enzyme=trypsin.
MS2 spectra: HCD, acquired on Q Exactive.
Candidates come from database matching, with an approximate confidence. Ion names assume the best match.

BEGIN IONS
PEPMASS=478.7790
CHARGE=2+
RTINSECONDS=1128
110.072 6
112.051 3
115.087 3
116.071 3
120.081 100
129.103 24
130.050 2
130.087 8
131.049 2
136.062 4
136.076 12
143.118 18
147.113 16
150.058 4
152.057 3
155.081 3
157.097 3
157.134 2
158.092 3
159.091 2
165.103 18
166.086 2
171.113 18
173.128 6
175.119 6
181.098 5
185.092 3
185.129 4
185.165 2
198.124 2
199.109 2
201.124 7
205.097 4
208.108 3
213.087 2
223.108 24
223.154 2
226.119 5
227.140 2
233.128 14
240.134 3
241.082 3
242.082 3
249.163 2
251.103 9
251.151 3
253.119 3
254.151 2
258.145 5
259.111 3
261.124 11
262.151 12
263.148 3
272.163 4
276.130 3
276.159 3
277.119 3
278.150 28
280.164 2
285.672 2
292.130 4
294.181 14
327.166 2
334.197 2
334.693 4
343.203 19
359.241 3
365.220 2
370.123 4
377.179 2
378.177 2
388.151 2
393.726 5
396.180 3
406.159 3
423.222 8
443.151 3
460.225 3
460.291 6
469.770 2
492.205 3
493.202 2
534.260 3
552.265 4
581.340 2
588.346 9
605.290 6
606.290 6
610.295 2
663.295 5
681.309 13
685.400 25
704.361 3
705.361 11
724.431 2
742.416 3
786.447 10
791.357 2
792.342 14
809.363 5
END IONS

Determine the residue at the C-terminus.
R, arginine.

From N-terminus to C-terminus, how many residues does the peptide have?
Peptide length = 9 residues.

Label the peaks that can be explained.
- y6+, 685.400
- y6++, 343.203
- a2+, 143.118
- b2+, 171.113
- y7+, 786.447
- y5+, 588.346
- y4+, 460.291
- y1+, 175.119
- y7++, 393.726
- y6-NH3++, 334.693
- b3+, 272.163
- y3+, 359.241
- y1-NH3+, 158.092
- y5-H2O++, 285.672
- y6-H2O++, 334.197
- b3-H2O+, 254.151
- internal TPQ, 327.166
- precursor-H2O++, 469.770

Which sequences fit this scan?
1. AVTPQTLAR 99%